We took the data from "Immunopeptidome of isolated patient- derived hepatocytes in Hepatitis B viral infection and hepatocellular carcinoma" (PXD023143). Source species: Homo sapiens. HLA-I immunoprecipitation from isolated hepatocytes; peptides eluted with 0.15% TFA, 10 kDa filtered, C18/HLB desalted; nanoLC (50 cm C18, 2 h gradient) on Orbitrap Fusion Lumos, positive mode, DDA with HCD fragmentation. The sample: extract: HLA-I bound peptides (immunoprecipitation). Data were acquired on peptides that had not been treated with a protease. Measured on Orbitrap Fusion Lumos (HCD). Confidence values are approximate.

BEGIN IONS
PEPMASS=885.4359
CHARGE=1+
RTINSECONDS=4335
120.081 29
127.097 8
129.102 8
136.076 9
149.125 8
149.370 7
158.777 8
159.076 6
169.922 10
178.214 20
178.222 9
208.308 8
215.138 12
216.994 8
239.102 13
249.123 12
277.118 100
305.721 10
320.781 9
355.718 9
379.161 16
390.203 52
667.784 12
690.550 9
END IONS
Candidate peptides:
  FELVGTGY (0.90)
Chemical formula: C42H60N8O13 | Precursor mass error: +0.7 ppm | Intensity explained: 61% | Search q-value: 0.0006 | Protein match: F-BAR domain only protein 2 (FCHO2, Q0JRZ9) | Precursor neutral mass: 884.429 Da
Marked peaks: 120.081 -> immonium F; 136.076 -> immonium Y; 159.076 -> int GT; 239.102 -> y2; 249.123 -> a2; 277.118 -> b2; 379.161 -> y4-H2O; 390.203 -> b3